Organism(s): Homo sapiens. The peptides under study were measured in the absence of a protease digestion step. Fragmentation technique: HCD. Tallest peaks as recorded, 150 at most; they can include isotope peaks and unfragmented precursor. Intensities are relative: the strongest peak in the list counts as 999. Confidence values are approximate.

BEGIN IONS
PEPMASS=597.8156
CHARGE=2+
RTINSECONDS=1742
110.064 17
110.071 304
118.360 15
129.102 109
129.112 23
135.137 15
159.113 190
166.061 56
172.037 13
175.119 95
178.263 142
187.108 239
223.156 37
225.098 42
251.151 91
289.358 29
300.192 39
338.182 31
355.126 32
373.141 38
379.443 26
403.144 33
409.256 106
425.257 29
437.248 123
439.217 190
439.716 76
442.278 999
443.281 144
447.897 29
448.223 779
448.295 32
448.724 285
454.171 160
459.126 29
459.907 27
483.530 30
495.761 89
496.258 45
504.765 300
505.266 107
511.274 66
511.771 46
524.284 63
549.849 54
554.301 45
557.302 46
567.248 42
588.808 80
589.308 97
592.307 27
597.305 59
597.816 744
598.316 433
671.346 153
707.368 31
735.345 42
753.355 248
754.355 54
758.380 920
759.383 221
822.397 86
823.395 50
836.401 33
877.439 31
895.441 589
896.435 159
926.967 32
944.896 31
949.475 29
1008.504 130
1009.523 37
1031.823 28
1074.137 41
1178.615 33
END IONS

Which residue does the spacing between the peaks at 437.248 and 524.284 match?
Measured gap 87.036 versus residue mass 87.032: a match to serine (S).

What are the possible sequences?
SVIHSNDPVAR
Match confidence: 0.99

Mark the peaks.
110.071  imm(H)
129.112  imm(R)
159.113  a2
175.119  y1
187.108  b2
223.156  int. IH-CO
225.098  int. HS
251.151  int. IH
300.192  b3
338.182  int. IHS
409.256  a4
437.248  b4
439.217  y8-H2O++
439.716  y8-H2O++ M+1
442.278  y4
443.281  y4 M+1
448.223  y8++
448.724  y8++ M+1
454.171  int. HSND
495.761  y9-H2O++
496.258  y9-H2O++ M+1
504.765  y9++
505.266  y9++ M+1
524.284  b5
554.301  y10++
557.302  y5
588.808  parent-H2O++
589.308  parent-NH3++
597.816  parent++
598.316  parent++ M+1
671.346  y6
735.345  b7-H2O
753.355  b7
754.355  b7 M+1
758.380  y7
759.383  y7 M+1
895.441  y8
949.475  b9

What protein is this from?
Integrator complex subunit 7 (INTS7, Q9NVH2), residues 109 to 119.

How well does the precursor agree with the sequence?
That is an error of +1.1 ppm, since the calculated m/z is 597.8149.

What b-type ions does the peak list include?
b2, b3, b4, b5, b7 and b9.